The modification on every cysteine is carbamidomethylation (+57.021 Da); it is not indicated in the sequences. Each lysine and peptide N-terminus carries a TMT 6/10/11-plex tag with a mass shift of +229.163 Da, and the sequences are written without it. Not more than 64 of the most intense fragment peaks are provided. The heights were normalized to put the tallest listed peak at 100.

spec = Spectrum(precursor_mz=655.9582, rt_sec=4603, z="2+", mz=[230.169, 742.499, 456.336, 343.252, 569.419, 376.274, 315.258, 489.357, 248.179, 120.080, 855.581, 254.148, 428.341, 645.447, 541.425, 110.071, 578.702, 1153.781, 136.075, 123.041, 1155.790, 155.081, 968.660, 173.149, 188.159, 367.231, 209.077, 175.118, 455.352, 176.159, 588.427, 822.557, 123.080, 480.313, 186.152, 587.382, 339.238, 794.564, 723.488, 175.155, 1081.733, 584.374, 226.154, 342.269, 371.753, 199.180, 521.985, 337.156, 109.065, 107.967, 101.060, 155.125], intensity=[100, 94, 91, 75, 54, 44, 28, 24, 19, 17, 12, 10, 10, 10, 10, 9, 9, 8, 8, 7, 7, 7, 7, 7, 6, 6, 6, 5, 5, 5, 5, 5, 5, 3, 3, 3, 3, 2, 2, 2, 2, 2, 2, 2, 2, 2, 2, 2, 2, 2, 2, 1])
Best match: LLLPGVIK
Match confidence: 0.99
Modifications: only the fixed ones; Molecular formula: C58[13C]8H117N11[15N]2O13; Precursor error: -6.4 ppm; Matched intensity: 79%; Cleavages seen: 7 of 7; Source protein: DNA ligase 3 (Lig3, P97386); Position in protein: 314-321; Order not shown by the fragments: none
Fragment annotation: 155.081 is internal PG | 230.169 is whole tag | 254.148 is internal PGV | 315.258 is a1 | 343.252 is b1 | 367.231 is internal LPGV | 371.753 is y5^2 | 376.274 is y1 | 428.341 is a2 | 456.336 is b2 | 489.357 is y2 | 541.425 is a3 | 569.419 is b3 | 588.427 is y3 | 645.447 is y4 | 723.488 is b5 | 742.499 is y5 | 794.564 is a6 | 822.557 is b6 | 855.581 is y6 | 968.660 is y7

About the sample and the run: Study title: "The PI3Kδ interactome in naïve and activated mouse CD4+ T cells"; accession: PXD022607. The sample was taken from Mus musculus. The sample: material: CD4+ T cell blasts; extract: streptavidin affinity purification; mixed: p110δ-AviTag vs control pull-down, unstimulated vs TCR-stimulated. Protein cleavage by trypsin. The measurements used Q Exactive Plus as the mass spectrometer and HCD for fragmentation.